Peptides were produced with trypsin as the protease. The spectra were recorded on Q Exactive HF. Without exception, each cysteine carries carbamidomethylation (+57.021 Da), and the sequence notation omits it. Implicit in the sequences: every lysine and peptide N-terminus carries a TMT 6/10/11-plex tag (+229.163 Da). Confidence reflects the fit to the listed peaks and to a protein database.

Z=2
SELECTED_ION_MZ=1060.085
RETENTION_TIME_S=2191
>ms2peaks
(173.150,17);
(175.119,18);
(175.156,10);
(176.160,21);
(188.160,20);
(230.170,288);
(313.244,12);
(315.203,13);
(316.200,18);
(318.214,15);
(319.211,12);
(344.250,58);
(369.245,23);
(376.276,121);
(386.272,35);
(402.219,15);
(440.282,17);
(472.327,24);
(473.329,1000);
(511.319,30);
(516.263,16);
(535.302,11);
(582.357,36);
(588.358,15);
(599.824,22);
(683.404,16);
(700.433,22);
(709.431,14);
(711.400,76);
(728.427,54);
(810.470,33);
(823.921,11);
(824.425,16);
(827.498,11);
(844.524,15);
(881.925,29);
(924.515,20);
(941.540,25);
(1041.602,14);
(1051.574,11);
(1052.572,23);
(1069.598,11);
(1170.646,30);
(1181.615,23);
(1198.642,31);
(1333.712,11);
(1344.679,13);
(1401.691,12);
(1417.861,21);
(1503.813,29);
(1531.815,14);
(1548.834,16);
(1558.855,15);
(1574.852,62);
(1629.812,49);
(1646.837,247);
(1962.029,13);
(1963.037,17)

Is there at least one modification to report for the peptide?
No, nothing to report.

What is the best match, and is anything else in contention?
RAAAEVNQEYGLDPK
Estimated confidence: 0.99
Also possible: none

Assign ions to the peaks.
cleaved tag (230.170); y1 (376.276); b1 (386.272); b2-NH3 (440.282); y2 (473.329); b3-NH3 (511.319); b8++ (535.302); b4-NH3 (582.357); y3 (588.358); b9++ (599.824); a5 (700.433); b5-NH3 (711.400); b5 (728.427); b6-NH3 (810.470); b13++ (823.921); b13++ iso1 (824.425); b6 (827.498); b7-NH3 (924.515); b7 (941.540); a8 (1041.602); p-NH3++ (1051.574); b8-NH3 (1052.572); b8 (1069.598); a9 (1170.646); b9-NH3 (1181.615); b9 (1198.642); b10-NH3 (1344.679); b11-NH3 (1401.691); a12 (1503.813); b12 (1531.815); b13-NH3 (1629.812); b13 (1646.837)

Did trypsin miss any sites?
The count is 1, after R1.

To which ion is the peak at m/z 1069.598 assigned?
m/z 1069.598 is assigned as b8, that is, the first 8 residues (RAAAEVNQ), charge 1+.